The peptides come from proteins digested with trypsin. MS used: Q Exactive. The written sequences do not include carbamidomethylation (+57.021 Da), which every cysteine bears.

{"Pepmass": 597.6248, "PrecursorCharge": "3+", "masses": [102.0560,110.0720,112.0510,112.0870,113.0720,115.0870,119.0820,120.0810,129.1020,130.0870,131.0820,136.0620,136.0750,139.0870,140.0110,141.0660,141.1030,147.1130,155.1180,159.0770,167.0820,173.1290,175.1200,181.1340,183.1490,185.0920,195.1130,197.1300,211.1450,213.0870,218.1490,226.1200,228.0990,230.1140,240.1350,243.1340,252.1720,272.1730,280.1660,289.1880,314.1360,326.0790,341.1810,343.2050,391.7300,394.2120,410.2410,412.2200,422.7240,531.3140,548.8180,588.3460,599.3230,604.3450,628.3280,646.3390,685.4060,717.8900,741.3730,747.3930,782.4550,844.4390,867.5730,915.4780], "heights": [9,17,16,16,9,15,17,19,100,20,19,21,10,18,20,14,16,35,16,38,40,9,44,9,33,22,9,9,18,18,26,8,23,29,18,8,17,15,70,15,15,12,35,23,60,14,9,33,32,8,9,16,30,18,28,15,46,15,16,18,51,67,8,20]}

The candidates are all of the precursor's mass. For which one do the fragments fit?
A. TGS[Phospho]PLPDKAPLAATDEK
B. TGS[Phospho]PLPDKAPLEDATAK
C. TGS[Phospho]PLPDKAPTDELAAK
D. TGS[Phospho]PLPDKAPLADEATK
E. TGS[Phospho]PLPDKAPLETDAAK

Select C (TGS[Phospho]PLPDKAPTDELAAK). The number of matched b and y ions is 8 for A, 9 for B, 12 for C, 8 for D and 10 for E.

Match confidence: probable, 95%
Interpreted peaks:
147.1130	y1
218.1490	y2
289.1880	y3
531.3140	y5
646.3390	y6
747.3930	y7
844.4390	y8
422.7240	y8^2+
915.4780	y9
628.3280	y12^2+
159.0770	b2
326.0790	b3
129.1020	y1-H2O
130.0870	y1-NH3
141.0660	b2-H2O
228.0990	b3-H3PO4
131.0820	a2
314.1360	internal PTD
341.1810	internal PDK
412.2200	internal PDKA
102.0560	imm E